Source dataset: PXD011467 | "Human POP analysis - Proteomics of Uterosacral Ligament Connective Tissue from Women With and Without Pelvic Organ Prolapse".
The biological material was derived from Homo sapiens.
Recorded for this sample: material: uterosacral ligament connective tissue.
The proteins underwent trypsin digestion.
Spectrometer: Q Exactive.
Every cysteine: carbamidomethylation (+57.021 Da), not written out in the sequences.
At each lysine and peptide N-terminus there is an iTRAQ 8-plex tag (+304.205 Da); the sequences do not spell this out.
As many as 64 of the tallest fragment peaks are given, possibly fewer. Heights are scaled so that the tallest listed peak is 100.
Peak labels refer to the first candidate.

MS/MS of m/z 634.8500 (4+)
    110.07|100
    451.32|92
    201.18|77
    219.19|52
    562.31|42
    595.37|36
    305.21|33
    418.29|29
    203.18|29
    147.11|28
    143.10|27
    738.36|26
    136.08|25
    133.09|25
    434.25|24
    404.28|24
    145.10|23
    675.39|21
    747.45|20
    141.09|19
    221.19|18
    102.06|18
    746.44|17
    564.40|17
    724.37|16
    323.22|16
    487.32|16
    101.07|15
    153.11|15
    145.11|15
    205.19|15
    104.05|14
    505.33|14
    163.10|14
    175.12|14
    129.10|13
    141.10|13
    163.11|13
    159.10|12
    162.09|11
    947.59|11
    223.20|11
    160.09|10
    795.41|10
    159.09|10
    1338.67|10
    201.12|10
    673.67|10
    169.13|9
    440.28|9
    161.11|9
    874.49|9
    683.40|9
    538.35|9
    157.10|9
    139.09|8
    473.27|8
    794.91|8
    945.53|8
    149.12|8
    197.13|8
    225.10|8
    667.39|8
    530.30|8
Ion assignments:
- imm Q, 101.07
- imm E, 102.06
- imm M, 104.05
- imm H, 110.07
- intact tag, 305.21
- b1, 434.25
- y1, 451.32
- y2, 538.35
- b2, 562.31
- y3, 595.37
- b3, 675.39
- b10^2, 738.36
- b4, 746.44
- b11^2, 794.91
- b5, 874.49
- b6, 945.53
- y7, 947.59
- b9, 1338.67
Potential peptides: {"EQLAQAMFDHIPVGVGSK selected as M+1": "fairly high, 90%"}
Modified residues: only the fixed ones
Monoisotopic mass: 2534.3777 Da
Bonds covered: 12 of 17
Order not fixed by the main ion series: M7-D9, P12-V15